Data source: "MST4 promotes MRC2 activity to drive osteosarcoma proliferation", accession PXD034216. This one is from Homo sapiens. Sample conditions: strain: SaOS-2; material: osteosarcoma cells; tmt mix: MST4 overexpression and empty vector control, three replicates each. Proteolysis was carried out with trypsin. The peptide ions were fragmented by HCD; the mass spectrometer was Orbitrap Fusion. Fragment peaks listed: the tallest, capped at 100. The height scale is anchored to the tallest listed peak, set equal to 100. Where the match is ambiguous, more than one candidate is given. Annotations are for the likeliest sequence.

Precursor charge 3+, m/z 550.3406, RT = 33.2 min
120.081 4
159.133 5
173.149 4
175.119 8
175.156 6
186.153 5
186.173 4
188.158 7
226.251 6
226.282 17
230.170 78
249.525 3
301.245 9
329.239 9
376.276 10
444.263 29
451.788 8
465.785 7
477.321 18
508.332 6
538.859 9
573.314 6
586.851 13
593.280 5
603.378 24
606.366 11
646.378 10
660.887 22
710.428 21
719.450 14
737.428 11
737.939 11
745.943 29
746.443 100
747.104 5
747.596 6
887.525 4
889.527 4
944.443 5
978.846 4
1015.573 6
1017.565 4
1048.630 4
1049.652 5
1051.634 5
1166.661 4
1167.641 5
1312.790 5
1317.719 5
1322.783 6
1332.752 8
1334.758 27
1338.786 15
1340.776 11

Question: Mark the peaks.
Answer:
* 376.276 = y1
* 477.321 = y2
* 606.366 = y3
* 719.450 = y4
* 538.859 = y5^2
* 603.378 = y6^2
* 660.887 = y7^2
* 329.239 = b1
* 444.263 = b2
* 573.314 = b3
* 465.785 = b4^2
* 586.851 = b6^2
* 301.245 = a1
* 230.170 = cleaved tag

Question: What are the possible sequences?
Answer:
  [TMT6plex]-VDEK[TMT6plex]LETK[TMT6plex], 99%

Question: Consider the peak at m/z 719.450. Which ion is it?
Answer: The signal at m/z 719.450 is annotated y4: the last 4 residues (LETK), charge 1+.

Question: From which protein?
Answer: Ribosome quality control complex subunit NEMF (NEMF, O60524), residues 213 to 220.

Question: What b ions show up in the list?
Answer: b1, b2, b3, b4 and b6.